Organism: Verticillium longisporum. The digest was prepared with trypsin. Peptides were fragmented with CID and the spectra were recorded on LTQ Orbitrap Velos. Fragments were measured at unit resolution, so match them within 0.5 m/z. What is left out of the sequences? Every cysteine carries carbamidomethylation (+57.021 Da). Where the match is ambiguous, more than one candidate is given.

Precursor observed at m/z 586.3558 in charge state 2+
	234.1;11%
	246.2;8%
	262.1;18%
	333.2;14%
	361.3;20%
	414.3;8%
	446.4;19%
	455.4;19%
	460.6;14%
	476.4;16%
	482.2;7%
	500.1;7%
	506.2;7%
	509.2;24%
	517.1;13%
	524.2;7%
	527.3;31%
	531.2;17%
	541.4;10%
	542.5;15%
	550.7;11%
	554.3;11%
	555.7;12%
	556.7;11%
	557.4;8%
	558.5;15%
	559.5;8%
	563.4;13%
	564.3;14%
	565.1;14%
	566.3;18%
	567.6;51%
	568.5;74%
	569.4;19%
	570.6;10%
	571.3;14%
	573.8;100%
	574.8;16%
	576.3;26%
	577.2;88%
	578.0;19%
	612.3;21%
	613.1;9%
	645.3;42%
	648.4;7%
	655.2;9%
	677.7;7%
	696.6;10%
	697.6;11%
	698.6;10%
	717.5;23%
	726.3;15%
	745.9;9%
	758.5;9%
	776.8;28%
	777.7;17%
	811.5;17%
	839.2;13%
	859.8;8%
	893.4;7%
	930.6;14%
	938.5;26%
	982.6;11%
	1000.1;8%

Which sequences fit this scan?
AAVATLGAALVSK, 99%

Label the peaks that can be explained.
{"577.2": "precursor-H2O 2+", "645.3": "y7", "527.3": "b6", "938.5": "b11", "509.2": "b6-H2O", "446.4": "y4", "566.3": "b7-H2O", "726.3": "b9", "571.3": "y6-NH3", "333.2": "y3", "930.6": "y10", "234.1": "y2", "758.5": "y8", "655.2": "b8", "414.3": "b5", "506.2": "y11-H2O 2+"}

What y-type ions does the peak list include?
y2, y3, y4, y7, y8 and y10.

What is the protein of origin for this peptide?
Major facilitator superfamily (MFS) profile domain-containing protein (BN1708_008131, A0A0G4N1G8), residues 568 to 580; number of other genes with the same peptide: 3.